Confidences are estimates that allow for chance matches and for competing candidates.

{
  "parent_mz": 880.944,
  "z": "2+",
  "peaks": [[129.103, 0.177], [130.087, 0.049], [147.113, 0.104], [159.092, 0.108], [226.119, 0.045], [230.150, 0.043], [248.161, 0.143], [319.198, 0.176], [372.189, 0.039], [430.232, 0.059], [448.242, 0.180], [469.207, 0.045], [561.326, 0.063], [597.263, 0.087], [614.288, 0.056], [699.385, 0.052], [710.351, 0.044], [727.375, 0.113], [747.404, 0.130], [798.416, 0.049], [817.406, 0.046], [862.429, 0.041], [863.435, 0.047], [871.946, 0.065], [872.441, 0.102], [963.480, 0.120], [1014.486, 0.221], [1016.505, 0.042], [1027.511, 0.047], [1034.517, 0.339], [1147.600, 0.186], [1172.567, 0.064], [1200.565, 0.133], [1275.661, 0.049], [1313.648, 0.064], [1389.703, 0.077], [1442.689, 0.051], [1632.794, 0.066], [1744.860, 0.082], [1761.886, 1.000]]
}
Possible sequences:
  KDQNQIATDWIEATK [near certain]
Chemical formula: C76H121N21O27
Calculated mass: 1759.8741 Da
Protein: Choline oxidase (codA, A0ABY3YZV9)
Stretches of unproven order: D2-Q3
Fragment assignments: 147.11 y1 | 248.16 y2 | 319.20 y3 | 448.24 y4 | 561.33 y5 | 747.40 y6 | 862.43 y7 | 963.48 y8 | 1034.52 y9 | 1147.60 y10 | 1275.66 y11 | 1389.70 y12 | 1632.79 y14 | 372.19 b3 | 614.29 b5 | 727.38 b6 | 798.42 b7 | 1014.49 b9 | 1200.57 b10 | 1313.65 b11 | 1442.69 b12 | 129.10 y1-H2O | 130.09 y1-NH3 | 230.15 y2-H2O | 430.23 y4-H2O | 1016.51 y9-H2O | 226.12 b2-H2O | 469.21 b4-NH3 | 597.26 b5-NH3 | 710.35 b6-NH3 | 1172.57 a10 | 871.95 parent-H2O 2+ | 872.44 parent-NH3 2+ | 159.09 immonium W

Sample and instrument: This one is from Streptomyces rimosus subsp. rimosus. The sample: material: cells. Proteolysis: trypsin. Spectra were acquired on Q Exactive HF. Peaks come from MaxQuant's processed lists, in which most multiply charged fragments are given as 1+.